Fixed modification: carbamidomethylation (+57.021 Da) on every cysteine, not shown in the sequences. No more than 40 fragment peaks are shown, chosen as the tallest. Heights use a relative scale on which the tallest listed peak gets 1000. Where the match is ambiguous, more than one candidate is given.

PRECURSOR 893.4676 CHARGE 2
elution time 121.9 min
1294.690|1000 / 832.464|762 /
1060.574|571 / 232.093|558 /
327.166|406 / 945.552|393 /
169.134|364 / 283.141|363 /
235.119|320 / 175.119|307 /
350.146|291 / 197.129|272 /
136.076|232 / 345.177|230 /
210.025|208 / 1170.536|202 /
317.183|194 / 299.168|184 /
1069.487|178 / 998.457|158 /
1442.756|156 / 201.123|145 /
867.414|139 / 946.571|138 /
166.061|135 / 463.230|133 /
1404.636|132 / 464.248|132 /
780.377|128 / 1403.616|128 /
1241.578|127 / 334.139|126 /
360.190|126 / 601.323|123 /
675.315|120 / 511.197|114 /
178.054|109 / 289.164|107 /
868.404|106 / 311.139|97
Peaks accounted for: y1 (175.119), y2 (289.164), y7 (832.464), y8 (945.552), y9 (1060.574), y11 (1294.690), b3 (232.093), b4 (345.177), b4-H2O (327.166), a4 (317.183), internal SL (201.123), internal PH (235.119), internal PHD (350.146), internal PHDL (463.230), immonium Y (136.076)
First choice: SGSLFPHDLPLYAVNR 0.99
PTMs: none
Formula: C82H124N22O23
Calculated mass: 1784.9210 Da
Mass error: -0.2 ppm
Explained intensity: 58%
Residues whose order the peaks leave open: S1-S3, P6-H7, P10-V14

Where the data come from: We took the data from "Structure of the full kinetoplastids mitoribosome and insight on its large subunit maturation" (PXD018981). Organisms in this study: Leishmania tarentolae and Trypanosoma cruzi cruzi. Cleaved with trypsin. Instrument and fragmentation method: Q Exactive, HCD.